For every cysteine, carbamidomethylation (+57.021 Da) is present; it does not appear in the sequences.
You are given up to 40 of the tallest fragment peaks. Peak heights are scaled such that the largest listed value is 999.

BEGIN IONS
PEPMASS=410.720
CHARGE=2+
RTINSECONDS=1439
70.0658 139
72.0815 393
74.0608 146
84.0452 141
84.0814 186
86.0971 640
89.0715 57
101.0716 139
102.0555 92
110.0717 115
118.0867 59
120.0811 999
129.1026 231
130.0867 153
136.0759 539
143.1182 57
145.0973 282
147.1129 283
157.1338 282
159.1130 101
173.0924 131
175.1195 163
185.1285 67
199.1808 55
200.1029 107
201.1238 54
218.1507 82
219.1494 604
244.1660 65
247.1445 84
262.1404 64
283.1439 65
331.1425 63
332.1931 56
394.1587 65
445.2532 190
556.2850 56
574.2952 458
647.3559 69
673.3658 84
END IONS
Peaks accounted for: 175.1195 [y1] | 445.2532 [y4] | 574.2952 [y5] | 673.3658 [y6] | 247.1445 [b2] | 556.2850 [y5-H2O] | 219.1494 [a2] | 72.0815 [Imm-V] | 84.0452 [Imm-E-H2O] | 101.0716 [Imm-Q] | 102.0555 [Imm-E] | 120.0811 [Imm-F]
Proposed sequence: FVEAAQR, probability 0.98
Modified residues: none; Formula: C36H57N11O11; Intensity explained: 45%; Bond coverage: 4 of 6; Source protein: COP9 signalosome complex subunit 4 (csn-4, Q9N359); Position in protein: 214-220; Organism: Caenorhabditis elegans; Order not fixed by the main ion series: A4-Q6

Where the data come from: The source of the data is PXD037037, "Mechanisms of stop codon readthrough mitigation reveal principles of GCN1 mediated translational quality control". Species listed for the study: Caenorhabditis elegans and Homo sapiens. Proteolysis was carried out with trypsin. Fragment spectra were generated by HCD and measured on Q Exactive HF.